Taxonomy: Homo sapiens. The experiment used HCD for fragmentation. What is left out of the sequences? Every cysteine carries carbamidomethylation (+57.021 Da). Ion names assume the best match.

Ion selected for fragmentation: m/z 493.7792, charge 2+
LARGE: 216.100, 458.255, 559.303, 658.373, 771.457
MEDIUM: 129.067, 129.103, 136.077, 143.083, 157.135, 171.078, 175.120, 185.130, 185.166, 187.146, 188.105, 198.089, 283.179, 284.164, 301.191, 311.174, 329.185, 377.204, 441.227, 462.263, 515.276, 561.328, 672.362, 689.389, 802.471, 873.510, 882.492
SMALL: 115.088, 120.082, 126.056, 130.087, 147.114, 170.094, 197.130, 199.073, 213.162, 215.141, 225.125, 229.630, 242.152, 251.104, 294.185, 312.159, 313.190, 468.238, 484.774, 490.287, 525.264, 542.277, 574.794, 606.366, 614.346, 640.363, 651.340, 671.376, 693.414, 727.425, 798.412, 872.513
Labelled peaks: {"175.120": "y1", "185.166": "int LV-CO", "187.146": "int TL-CO", "188.105": "a2", "197.130": "int TL-H2O", "198.089": "b2-H2O", "199.073": "b2-NH3", "213.162": "int LV", "215.141": "int TL", "216.100": "b2", "301.191": "a3", "311.174": "b3-H2O", "312.159": "b3-NH3", "329.185": "b3", "441.227": "y3-NH3", "458.255": "y3", "484.774": "precursor-H2O(2+)", "542.277": "y4-NH3", "559.303": "y4", "640.363": "y5-H2O", "658.373": "y5", "771.457": "y6", "872.513": "y7"}
Candidate sequences:
#1 NTLVTPWR - very high
Modifications: none | Formula: C45H71N13O12 | Calculated monoisotopic mass: 985.5345 Da | Error: +9.4 ppm | Share of listed intensity explained: 66% | Cleavages seen: 6 of 7 | Species: Homo sapiens | Observed mass: 985.544 Da | Order not fixed by the main ion series: P6-W7